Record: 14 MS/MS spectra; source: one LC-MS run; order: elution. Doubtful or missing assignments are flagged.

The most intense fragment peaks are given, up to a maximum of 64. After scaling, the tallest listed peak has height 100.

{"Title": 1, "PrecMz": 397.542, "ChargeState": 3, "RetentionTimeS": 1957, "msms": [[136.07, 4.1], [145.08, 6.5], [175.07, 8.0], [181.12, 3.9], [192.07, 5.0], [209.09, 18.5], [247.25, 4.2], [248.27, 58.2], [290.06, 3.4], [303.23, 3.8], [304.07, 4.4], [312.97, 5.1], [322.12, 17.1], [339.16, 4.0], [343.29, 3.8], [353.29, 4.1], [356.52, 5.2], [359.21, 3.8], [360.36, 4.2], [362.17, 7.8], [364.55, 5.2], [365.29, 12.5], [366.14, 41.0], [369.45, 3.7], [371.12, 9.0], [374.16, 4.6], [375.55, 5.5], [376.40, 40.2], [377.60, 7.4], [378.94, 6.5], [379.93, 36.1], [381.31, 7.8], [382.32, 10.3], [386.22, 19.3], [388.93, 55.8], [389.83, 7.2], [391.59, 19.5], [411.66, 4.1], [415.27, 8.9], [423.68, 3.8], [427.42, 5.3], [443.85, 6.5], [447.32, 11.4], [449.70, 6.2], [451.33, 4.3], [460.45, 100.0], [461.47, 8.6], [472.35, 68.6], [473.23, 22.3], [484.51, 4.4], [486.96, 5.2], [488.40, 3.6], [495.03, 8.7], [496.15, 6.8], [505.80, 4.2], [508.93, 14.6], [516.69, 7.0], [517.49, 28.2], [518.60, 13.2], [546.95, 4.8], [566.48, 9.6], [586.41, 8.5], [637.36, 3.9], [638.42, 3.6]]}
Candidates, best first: none found

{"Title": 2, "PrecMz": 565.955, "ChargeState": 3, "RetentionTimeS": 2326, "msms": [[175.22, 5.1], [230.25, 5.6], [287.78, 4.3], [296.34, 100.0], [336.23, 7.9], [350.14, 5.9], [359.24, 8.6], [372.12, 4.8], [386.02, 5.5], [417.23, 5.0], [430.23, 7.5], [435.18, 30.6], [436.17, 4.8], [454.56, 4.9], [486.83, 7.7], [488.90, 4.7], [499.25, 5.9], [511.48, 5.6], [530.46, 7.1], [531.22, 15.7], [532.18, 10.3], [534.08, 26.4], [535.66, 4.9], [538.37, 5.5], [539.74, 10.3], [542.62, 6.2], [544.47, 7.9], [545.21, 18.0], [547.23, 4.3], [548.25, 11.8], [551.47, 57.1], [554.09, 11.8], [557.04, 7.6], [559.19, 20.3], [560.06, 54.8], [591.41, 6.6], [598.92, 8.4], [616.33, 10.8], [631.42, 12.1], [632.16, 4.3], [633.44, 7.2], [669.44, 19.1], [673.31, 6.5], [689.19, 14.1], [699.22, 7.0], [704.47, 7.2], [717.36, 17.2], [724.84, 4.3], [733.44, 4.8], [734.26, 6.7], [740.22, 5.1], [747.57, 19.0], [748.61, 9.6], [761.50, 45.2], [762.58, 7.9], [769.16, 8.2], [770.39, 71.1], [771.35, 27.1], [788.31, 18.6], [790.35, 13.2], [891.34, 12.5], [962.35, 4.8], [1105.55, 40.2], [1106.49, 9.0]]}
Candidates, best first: {"(+229.16)-EAEGTATTDRPYR": "98%"}
Theoretical neutral mass: 1694.8427 Da; Explained intensity: 59%; Backbone bonds with an ion: 9 of 12; Protein match: Radical SAM core domain-containing protein (PAPYR_1371, A0ABQ8UUS1); Residues: 372-384
Peak assignments: 175.22 is y1, 296.34 is y4(2+), 359.24 is b1, 417.23 is y3-H2O, 430.23 is b2, 435.18 is y3, 486.83 is b8-H2O(2+), 531.22 is a3, 559.19 is b3, 560.06 is parent-H2O(3+), 591.41 is y4, 616.33 is b4, 631.42 is b10(2+), 669.44 is y12(2+), 717.36 is b5, 761.50 is b12(2+), 770.39 is b6-H2O, 771.35 is b6-H2O isotope, 788.31 is b6, 790.35 is y6-NH3, 1105.55 is b9, 1106.49 is b9 isotope

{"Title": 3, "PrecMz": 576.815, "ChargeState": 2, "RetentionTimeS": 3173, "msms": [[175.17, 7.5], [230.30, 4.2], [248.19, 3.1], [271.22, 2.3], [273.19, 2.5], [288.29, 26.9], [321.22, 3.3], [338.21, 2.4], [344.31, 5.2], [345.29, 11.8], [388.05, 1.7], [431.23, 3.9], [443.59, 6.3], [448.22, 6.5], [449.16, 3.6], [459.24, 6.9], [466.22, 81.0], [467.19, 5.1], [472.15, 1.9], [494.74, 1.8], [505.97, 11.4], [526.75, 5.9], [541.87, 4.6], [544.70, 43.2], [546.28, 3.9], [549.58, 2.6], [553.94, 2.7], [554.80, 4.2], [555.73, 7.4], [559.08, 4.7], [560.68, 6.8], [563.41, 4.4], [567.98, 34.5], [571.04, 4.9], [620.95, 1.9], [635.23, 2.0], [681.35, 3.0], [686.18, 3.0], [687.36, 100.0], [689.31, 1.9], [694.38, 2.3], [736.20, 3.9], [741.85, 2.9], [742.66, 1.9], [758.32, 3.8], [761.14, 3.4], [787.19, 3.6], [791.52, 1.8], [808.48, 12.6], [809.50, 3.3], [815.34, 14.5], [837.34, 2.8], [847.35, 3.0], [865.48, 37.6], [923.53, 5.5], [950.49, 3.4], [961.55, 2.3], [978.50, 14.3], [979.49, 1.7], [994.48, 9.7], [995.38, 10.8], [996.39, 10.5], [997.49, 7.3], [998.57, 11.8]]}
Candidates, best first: {"(+229.16)-NQYTELR": "80%"}
Peak assignments: 175.17 is y1, 271.22 is y2-NH3, 288.29 is y2, 344.31 is b1, 567.98 is parent-H2O(2+), 681.35 is y5, 865.48 is b5, 961.55 is b6-NH3, 978.50 is b6, 979.49 is b6 isotope

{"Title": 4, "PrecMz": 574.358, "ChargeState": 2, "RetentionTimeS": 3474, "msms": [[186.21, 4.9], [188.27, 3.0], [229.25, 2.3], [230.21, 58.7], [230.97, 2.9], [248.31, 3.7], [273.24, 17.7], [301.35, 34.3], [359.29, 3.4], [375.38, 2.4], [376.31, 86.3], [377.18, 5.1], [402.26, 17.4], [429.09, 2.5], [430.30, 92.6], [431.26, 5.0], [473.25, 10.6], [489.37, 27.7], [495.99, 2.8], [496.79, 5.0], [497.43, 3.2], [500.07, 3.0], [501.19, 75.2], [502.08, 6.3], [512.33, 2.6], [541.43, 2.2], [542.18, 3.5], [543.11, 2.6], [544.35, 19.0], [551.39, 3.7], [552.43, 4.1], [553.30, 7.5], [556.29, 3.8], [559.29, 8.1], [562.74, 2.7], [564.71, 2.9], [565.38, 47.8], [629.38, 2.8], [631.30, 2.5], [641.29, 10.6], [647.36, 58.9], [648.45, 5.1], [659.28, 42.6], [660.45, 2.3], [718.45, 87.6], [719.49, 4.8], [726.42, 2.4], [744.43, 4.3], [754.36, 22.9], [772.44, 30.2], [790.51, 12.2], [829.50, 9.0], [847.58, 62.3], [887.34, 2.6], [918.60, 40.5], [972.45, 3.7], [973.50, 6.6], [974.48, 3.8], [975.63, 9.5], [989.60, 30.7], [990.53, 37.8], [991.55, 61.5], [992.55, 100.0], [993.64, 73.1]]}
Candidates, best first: {"(+229.16)-AEAASIK(+229.16)": "75%"}
Peak assignments: 273.24 is a1, 301.35 is b1, 359.29 is y1-NH3, 376.31 is y1, 377.18 is y1 isotope, 402.26 is a2, 430.30 is b2, 431.26 is b2 isotope, 473.25 is a3, 489.37 is y2, 501.19 is b3, 502.08 is b3 isotope, 544.35 is a4, 559.29 is y3-NH3, 565.38 is parent-H2O(2+), 629.38 is y4-H2O, 641.29 is b5-H2O, 647.36 is y4, 648.45 is y4 isotope, 659.28 is b5, 660.45 is b5 isotope, 718.45 is y5, 719.49 is y5 isotope, 744.43 is a6, 754.36 is b6-H2O, 772.44 is b6, 829.50 is y6-H2O, 847.58 is y6

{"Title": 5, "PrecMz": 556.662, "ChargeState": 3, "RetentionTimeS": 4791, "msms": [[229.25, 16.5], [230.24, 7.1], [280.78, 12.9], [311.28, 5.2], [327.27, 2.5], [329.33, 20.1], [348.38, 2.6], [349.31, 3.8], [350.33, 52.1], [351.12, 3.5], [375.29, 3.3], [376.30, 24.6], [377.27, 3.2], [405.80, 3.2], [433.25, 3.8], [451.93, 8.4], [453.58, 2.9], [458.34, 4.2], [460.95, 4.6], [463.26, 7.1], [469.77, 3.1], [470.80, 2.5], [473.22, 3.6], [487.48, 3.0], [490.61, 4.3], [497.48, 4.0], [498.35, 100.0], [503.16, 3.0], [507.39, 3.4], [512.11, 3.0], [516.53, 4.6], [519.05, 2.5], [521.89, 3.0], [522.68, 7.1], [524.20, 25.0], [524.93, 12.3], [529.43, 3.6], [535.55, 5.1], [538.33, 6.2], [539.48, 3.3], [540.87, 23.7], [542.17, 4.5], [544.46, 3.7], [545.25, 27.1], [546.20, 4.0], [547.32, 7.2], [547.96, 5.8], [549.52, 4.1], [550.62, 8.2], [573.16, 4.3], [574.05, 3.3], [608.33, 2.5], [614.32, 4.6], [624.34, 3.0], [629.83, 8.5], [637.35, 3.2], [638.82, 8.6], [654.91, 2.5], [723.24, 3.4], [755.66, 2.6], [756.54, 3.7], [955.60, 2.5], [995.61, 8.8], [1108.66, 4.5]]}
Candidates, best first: {"(+229.16)-EVPPASQGIPSK(+229.16)": "85%"}
Theoretical neutral mass: 1666.9660 Da; Explained intensity: 32%; Backbone bonds with an ion: 5 of 11; Protein match: Phospholipid-transporting ATPase (PAPYR_5284, A0ABQ8UPZ3); Residues: 9-20
Peak assignments: 280.78 is y3(2+), 376.30 is y1, 377.27 is y1 isotope, 458.34 is b2, 463.26 is y2, 498.35 is b8(2+), 550.62 is parent-H2O(3+), 995.61 is b8, 1108.66 is b9

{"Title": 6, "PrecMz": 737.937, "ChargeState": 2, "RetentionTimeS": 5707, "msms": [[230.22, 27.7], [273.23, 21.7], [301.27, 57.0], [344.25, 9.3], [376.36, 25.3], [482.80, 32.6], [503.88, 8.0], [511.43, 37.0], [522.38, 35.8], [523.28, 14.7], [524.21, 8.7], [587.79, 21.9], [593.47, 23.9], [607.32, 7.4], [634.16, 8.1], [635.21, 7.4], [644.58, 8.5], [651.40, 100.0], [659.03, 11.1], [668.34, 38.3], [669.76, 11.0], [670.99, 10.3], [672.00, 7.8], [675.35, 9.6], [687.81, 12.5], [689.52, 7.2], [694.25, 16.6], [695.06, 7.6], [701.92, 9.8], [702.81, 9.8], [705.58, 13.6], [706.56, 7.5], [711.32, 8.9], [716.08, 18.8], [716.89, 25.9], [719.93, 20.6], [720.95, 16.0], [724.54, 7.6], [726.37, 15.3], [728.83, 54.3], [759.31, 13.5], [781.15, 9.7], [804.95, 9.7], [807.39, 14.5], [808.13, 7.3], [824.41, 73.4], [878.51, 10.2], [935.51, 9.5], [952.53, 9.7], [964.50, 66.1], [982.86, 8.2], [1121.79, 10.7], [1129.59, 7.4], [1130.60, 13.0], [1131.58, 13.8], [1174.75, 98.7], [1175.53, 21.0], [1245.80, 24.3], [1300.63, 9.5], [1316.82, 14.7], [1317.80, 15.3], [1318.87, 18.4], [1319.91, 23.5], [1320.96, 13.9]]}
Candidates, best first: {"(+229.16)-APLPTDQFK(+229.16)": "80%"}
Peak assignments: 273.23 is a1, 301.27 is b1, 376.36 is y1, 482.80 is y6(2+), 511.43 is b3, 651.40 is y3, 728.83 is parent-H2O(2+), 824.41 is b6, 935.51 is b7-NH3, 952.53 is b7, 964.50 is y6, 1174.75 is y8

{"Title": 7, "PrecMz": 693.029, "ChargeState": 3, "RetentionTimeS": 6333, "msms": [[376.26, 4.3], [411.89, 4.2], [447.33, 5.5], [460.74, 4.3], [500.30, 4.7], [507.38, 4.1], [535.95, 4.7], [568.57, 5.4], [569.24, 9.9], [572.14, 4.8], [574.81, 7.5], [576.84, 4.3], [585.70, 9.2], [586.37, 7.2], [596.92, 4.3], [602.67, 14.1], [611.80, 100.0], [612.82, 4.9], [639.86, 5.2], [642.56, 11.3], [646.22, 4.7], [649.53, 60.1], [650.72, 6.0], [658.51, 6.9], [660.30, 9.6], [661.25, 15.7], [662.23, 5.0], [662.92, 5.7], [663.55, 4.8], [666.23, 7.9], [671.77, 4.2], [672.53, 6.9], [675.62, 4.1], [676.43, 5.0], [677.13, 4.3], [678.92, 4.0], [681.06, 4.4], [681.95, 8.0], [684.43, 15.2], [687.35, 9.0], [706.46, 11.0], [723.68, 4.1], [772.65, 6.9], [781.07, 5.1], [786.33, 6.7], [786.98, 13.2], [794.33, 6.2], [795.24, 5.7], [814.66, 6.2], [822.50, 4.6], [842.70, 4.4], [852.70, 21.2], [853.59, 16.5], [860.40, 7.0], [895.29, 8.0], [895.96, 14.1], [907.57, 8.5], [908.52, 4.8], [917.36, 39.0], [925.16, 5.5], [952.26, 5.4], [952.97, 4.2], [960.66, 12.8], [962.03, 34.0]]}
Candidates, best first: {"(+229.16)-MRPPQAMELQC(+57.02)FAIR": "50%"}
Peak assignments: 585.70 is b8(2+), 642.56 is b9(2+), 666.23 is y5, 687.35 is parent-H2O(3+), 706.46 is b10(2+), 794.33 is y6, 895.29 is b13(2+), 907.57 is y7, 908.52 is y7 isotope

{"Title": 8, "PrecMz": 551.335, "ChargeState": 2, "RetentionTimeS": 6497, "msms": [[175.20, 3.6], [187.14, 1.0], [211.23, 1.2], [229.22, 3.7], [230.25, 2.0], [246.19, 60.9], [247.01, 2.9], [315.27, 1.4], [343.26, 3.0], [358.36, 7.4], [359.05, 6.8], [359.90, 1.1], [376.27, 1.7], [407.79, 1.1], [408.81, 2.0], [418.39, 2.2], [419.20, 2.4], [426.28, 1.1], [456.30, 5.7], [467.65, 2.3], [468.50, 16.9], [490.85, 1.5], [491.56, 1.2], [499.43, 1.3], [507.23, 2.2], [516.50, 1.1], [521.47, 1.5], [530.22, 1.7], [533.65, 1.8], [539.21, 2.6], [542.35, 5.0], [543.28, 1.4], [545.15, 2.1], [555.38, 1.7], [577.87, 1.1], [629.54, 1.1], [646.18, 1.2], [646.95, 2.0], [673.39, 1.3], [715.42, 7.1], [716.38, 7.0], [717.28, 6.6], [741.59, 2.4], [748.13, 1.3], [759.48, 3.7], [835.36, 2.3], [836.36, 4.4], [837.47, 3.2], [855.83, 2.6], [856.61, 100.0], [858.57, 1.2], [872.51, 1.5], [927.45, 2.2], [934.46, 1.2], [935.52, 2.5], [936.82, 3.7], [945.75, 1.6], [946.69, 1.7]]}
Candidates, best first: {"(+229.16)-LIVWDAR": "80%"}
Peak assignments: 175.20 is y1, 229.22 is y2-NH3, 246.19 is y2, 456.30 is b2, 542.35 is parent-H2O(2+), 741.59 is b4, 759.48 is y6, 856.61 is b5

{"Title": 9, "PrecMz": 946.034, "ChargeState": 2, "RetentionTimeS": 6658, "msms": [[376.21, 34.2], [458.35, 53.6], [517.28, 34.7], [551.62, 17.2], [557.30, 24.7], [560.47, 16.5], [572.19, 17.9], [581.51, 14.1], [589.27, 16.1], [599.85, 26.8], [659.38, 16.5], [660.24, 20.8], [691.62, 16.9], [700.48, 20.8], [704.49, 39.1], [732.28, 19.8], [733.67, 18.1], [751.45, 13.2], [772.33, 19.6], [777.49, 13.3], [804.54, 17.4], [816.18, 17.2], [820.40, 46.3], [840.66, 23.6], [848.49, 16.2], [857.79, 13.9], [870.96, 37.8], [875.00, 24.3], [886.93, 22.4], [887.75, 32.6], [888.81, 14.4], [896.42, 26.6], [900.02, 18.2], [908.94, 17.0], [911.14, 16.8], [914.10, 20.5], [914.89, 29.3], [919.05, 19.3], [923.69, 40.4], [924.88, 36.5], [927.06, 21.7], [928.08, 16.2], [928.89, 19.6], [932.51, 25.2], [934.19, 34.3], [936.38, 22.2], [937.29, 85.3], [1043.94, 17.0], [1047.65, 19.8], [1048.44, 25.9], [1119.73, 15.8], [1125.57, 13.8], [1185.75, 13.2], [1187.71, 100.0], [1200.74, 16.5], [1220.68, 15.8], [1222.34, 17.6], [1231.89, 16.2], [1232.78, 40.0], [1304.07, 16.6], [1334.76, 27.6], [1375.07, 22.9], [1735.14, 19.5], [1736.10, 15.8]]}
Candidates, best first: no peptide assigned

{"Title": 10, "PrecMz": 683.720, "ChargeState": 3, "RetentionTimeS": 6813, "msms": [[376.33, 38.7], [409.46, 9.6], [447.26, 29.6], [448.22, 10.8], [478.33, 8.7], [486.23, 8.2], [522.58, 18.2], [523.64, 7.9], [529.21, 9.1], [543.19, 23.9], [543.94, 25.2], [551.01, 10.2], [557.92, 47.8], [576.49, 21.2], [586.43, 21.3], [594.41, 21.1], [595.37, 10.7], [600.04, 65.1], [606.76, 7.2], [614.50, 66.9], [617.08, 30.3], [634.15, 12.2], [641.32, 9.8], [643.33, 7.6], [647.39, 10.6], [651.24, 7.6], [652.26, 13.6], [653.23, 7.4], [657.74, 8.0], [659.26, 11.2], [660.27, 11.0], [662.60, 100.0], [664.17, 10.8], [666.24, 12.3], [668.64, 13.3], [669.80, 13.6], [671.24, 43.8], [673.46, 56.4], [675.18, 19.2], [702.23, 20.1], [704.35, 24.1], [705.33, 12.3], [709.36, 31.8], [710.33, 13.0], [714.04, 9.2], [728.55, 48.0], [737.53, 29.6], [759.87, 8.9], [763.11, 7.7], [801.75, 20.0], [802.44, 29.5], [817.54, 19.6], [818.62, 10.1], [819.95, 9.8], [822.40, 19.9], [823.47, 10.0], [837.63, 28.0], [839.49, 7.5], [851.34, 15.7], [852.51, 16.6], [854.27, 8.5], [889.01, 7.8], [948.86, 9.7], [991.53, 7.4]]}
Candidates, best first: {"(+229.16)-YISSHPEALIDFAK(+229.16)": "90%"}
Theoretical neutral mass: 2048.1348 Da; Explained intensity: 40%; Backbone bonds with an ion: 8 of 13; Protein match: RNA helicase (PAPYR_8073, A0ABQ8UBL3); Residues: 582-595
Peak assignments: 376.33 is y1, 409.46 is b5(2+), 447.26 is y2, 448.22 is y2 isotope, 478.33 is a2, 522.58 is b7(2+), 557.92 is b8(2+), 594.41 is y3, 595.37 is y3 isotope, 614.50 is b9(2+), 617.08 is y9(2+), 671.24 is b10(2+), 709.36 is y4, 710.33 is y4 isotope, 728.55 is b11(2+), 817.54 is b5, 818.62 is b5 isotope, 822.40 is y5, 823.47 is y5 isotope, 837.63 is b13(2+)

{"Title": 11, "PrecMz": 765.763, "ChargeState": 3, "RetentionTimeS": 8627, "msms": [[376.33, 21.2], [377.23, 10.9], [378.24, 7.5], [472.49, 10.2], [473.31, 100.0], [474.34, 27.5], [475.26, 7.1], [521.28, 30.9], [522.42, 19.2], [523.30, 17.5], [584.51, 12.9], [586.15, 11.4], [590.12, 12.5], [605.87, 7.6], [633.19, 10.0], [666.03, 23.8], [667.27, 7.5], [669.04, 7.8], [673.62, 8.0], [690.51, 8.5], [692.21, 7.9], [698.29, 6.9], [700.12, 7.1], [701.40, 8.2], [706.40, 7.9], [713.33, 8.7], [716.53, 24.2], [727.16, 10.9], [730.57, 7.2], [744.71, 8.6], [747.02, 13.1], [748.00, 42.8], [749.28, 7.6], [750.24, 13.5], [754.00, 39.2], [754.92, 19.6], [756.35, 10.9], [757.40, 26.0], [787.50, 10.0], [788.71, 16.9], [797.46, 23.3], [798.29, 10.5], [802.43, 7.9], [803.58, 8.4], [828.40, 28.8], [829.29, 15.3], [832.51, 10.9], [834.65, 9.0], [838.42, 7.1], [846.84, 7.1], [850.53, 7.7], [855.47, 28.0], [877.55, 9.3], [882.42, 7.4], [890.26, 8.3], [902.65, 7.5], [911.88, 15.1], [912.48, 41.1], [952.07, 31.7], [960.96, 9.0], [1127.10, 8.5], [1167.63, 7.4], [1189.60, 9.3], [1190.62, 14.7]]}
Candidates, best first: {"(+229.16)-YGAPPLPLEYYTDLPK(+229.16)": "99%"}
Theoretical neutral mass: 2294.2604 Da; Explained intensity: 37%; Backbone bonds with an ion: 10 of 15; Protein match: GPN-loop GTPase 2 (PAPYR_3881, A0ABQ8UQ39); Residues: 180-195
Peak assignments: 376.33 is y1, 473.31 is y2, 474.34 is y2 isotope, 521.28 is b3, 584.51 is b9(2+), 666.03 is b10(2+), 701.40 is y4, 802.43 is y5, 828.40 is b6, 829.29 is b6 isotope, 855.47 is b13(2+), 911.88 is b14(2+), 952.07 is y15(2+), 960.96 is b15(2+), 1167.63 is b9

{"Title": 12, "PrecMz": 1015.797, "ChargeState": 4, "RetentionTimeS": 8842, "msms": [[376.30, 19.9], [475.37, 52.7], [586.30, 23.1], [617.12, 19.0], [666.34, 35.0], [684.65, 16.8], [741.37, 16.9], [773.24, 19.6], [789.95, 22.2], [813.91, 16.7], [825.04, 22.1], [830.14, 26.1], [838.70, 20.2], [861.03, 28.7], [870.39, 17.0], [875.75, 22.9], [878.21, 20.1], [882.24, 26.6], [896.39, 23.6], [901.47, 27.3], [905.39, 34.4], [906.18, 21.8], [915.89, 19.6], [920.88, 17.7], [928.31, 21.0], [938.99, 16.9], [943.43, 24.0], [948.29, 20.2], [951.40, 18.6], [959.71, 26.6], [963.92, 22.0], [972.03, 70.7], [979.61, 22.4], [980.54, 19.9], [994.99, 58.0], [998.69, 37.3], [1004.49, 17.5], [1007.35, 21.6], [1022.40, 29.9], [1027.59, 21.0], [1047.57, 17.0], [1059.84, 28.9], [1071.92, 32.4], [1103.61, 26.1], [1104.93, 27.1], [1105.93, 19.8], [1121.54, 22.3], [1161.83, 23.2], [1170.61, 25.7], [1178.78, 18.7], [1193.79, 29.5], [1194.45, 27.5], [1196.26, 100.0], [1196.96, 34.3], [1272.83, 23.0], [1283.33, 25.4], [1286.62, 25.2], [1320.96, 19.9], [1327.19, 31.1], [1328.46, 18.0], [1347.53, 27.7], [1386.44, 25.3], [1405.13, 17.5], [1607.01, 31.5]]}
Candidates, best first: {"(+229.16)-HIELGGDGLPLPSSGVALVTDQPGVEEGEGAFQVVK(+229.16)": "90%"}
Theoretical neutral mass: 4059.1570 Da; Explained intensity: 21%; Backbone bonds with an ion: 8 of 35; Protein match: Uncharacterized protein (PAPYR_220, A0ABQ8UV60); Residues: 670-705
Peak assignments: 376.30 is y1, 475.37 is y2, 666.34 is b11(2+), 951.40 is b7, 959.71 is y16(2+) or y7-H2O, 972.03 is b18(2+), 1059.84 is y18(2+), 1071.92 is b20(2+), 1103.61 is b9-H2O, 1121.54 is b9, 1193.79 is b22(2+)

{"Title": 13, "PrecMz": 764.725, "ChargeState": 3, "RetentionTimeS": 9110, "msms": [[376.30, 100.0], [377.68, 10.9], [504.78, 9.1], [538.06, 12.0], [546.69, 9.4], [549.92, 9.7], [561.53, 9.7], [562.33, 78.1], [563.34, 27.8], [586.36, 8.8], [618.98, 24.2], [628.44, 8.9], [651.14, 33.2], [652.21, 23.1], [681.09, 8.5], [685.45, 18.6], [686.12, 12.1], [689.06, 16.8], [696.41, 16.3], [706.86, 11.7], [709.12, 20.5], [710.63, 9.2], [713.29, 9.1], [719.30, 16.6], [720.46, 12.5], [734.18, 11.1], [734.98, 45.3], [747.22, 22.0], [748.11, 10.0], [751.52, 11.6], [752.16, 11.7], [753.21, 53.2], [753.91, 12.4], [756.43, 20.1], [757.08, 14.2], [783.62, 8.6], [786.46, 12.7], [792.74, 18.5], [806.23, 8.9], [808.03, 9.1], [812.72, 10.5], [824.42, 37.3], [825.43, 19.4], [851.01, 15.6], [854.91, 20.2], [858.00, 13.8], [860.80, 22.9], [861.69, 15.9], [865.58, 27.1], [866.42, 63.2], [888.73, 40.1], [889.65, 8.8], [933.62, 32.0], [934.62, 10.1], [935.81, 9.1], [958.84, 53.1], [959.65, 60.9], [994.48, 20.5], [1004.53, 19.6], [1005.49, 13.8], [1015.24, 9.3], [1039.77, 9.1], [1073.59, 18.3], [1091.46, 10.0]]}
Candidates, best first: {"(+229.16)-QDAELFASYDVDFWK(+229.16)": "98%"}
Theoretical neutral mass: 2291.1516 Da; Explained intensity: 40%; Backbone bonds with an ion: 8 of 14; Protein match: Alpha-galactosidase (PAPYR_2335, A0ABQ8UT85); Residues: 130-144
Peak assignments: 376.30 is y1, 562.33 is y2, 563.34 is y2 isotope, 618.98 is b9-H2O(2+), 685.45 is b10(2+), 734.98 is b11(2+), 753.91 is y10(2+), 786.46 is b5, 824.42 is y4, 825.43 is y4 isotope, 933.62 is b6, 934.62 is b6 isotope, 958.84 is b14(2+), 1004.53 is b7, 1005.49 is b7 isotope, 1073.59 is b8-H2O, 1091.46 is b8

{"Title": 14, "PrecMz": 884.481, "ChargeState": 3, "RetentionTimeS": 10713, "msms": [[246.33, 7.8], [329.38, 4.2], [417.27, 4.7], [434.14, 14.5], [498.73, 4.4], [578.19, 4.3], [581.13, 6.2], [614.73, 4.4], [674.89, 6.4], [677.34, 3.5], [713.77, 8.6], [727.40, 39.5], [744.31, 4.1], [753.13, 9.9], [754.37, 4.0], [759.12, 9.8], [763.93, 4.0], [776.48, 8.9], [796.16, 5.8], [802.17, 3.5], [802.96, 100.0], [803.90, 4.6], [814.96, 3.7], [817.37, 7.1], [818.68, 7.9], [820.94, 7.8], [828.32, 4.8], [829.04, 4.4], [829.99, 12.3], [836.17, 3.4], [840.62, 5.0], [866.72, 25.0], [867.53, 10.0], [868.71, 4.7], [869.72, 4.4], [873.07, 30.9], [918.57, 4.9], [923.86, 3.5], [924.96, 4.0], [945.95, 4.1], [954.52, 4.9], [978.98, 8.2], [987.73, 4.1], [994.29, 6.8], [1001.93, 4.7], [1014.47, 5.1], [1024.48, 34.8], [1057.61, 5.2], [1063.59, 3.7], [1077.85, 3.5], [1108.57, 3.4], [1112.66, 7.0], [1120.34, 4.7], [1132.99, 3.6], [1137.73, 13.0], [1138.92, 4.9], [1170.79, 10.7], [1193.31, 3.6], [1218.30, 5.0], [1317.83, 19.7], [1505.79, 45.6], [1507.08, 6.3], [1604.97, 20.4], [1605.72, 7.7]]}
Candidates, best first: no reliable match

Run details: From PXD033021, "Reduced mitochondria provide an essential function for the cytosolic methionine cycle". The analysed material came from Paratrimastix pyriformis. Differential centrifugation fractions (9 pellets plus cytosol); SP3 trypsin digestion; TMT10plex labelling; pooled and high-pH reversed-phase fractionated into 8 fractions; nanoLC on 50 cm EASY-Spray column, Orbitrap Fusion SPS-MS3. Sample conditions: material: cells; tmt channels: differential centrifugation subcellular fractions (LOPIT). Proteins were cut into peptides with trypsin. Recorded with CID fragmentation (instrument: Orbitrap Fusion). MS2 resolution: low (0.5 m/z tolerance).